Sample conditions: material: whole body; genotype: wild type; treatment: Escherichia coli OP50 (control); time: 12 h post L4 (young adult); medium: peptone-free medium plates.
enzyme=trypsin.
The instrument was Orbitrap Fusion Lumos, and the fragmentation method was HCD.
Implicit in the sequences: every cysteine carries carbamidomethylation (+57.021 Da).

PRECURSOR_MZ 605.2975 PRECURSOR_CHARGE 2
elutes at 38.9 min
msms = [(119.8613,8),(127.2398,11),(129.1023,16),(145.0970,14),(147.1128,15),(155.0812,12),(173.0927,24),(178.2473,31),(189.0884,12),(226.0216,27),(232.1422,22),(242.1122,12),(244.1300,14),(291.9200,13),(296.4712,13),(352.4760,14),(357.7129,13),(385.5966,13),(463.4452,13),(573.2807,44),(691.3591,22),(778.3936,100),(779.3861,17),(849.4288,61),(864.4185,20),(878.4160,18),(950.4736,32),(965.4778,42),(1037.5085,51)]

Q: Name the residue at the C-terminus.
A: R (arginine).

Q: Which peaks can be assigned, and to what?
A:
  145.10 a2+
  155.08 b2-H2O+
  173.09 b2+
  189.09 int(TS)
  232.14 y2+
  242.11 b3-H2O+
  691.36 y6+
  778.39 y7+
  849.43 y8+
  950.47 y9+
  1037.51 y10+

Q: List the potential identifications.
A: ATSTASCSIVGR, 99%

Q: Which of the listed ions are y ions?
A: y2, y6, y7, y8, y9 and y10.